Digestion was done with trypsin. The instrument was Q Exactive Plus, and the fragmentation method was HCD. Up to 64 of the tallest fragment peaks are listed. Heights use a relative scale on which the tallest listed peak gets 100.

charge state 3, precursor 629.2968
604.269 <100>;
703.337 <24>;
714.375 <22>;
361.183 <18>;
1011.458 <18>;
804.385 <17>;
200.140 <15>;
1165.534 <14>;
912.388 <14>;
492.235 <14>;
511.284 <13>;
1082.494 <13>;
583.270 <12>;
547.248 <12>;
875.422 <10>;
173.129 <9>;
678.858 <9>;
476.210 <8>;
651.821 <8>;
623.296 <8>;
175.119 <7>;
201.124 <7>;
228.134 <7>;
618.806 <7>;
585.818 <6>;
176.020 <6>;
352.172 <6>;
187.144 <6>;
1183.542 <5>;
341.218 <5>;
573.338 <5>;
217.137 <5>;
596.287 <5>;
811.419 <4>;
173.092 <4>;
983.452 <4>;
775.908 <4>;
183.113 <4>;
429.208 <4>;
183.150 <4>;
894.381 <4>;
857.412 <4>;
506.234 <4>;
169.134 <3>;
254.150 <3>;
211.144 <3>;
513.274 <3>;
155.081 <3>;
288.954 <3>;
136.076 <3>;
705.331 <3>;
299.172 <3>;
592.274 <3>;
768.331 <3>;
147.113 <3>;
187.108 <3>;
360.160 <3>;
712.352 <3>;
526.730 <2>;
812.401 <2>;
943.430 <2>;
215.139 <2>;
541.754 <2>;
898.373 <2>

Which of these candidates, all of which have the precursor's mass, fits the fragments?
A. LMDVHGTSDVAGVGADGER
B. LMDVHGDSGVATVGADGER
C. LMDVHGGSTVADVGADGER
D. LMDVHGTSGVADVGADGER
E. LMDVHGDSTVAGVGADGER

Which one? B, LMDVHGDSGVATVGADGER. Ion matches (b and y): 11 for A, 19 for B, 11 for C, 11 for D and 12 for E.

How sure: secure, 99%
Identified fragments:
* 155.081 = internal AT-H2O
* 173.092 = internal AT
* 173.129 = internal TV-CO
* 175.119 = y1
* 183.113 = internal TV-H2O
* 201.124 = internal TV
* 217.137 = a2
* 228.134 = internal GVA
* 352.172 = y7^2+
* 360.160 = b3
* 361.183 = y3
* 429.208 = y9-H2O^2+
* 476.210 = y4
* 506.234 = b10^2+
* 541.754 = b11^2+
* 547.248 = y5
* 583.270 = b12-H2O^2+
* 592.274 = b12^2+
* 596.287 = b5
* 604.269 = y6
* 623.296 = parent-H2O^3+
* 703.337 = y7
* 705.331 = y15-H2O^2+
* 768.331 = b7
* 804.385 = y8
* 857.412 = y9-H2O
* 875.422 = y9
* 894.381 = b9-H2O
* 912.388 = b9
* 1011.458 = b10
* 1082.494 = b11
* 1165.534 = b12-H2O
* 1183.542 = b12